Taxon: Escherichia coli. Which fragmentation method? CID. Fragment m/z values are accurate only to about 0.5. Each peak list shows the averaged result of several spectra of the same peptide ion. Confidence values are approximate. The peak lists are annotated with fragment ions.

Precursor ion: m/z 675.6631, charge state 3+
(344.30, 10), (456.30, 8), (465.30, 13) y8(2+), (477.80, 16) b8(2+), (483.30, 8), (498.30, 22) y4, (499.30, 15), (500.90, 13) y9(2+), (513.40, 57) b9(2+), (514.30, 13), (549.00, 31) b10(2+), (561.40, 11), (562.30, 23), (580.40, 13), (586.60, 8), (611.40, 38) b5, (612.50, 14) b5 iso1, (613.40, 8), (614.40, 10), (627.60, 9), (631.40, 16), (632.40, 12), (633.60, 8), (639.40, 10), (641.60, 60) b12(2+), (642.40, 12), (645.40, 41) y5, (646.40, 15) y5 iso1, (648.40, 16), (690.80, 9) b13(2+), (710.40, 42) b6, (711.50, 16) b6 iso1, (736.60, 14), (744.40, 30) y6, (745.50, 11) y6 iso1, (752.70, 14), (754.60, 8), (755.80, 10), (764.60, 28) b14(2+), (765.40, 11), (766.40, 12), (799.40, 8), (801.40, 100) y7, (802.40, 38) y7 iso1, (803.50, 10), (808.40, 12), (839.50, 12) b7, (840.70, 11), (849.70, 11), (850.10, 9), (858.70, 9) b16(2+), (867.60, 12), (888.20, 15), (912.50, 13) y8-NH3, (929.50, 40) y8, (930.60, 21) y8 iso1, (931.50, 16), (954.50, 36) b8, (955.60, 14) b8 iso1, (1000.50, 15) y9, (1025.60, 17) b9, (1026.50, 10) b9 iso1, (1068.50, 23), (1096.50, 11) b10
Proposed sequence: HNLFVVEDAAQGVM(+15.99)STYK
Posterior probability: 0.99
Molecular formula: C89H137N23O29S
Monoisotopic mass: 2023.9673 Da
Explained intensity: 66%
Backbone bonds with an ion: 11 of 17
Taxon: Escherichia coli